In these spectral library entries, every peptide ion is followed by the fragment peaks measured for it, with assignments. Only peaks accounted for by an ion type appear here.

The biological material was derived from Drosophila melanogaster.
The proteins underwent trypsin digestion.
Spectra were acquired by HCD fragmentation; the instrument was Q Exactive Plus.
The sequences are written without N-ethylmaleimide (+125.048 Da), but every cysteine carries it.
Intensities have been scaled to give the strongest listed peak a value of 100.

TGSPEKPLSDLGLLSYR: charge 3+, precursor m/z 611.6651
136.076	34	Y immonium
159.077	37	b2+
175.119	15	y1+
201.124	19	int. LS
227.103	13	int. PE
229.119	21	int. DL
246.109	22	b3+
355.197	13	int. PEK
425.215	52	y3+
538.299	80	y4+
651.384	25	y5+
708.405	100	y6+
794.441	31	y14++
1012.496	31	b10+
1182.602	14	b12+
1233.686	26	y11+
Assignment confidence: almost certain

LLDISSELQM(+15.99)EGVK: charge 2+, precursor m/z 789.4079
129.102	9	y1-H2O+
147.113	13	y1+
199.181	55	a2+
201.124	26	int. IS
227.176	34	b2+
229.118	13	int. LD
242.150	7	int. LQ
303.202	8	y3+
316.151	7	int. DIS
342.203	100	b3+
427.292	20	a4+
429.235	8	int. LDIS
432.246	6	y4+
455.287	6	b4+
579.282	10	y5+
618.810	12	y11++
707.340	15	y6+
756.431	8	y7-CH4SO+
758.393	6	b7+
780.406	6	precursor-H2O++
820.424	22	y7+
949.468	13	y8+
972.502	9	y9-CH4SO+
1036.498	35	y9+
1059.533	19	y10-CH4SO+
1123.531	76	y10+
1236.615	22	y11+
1287.644	11	y12-CH4SO+
1351.642	39	y12+
Assignment confidence: almost certain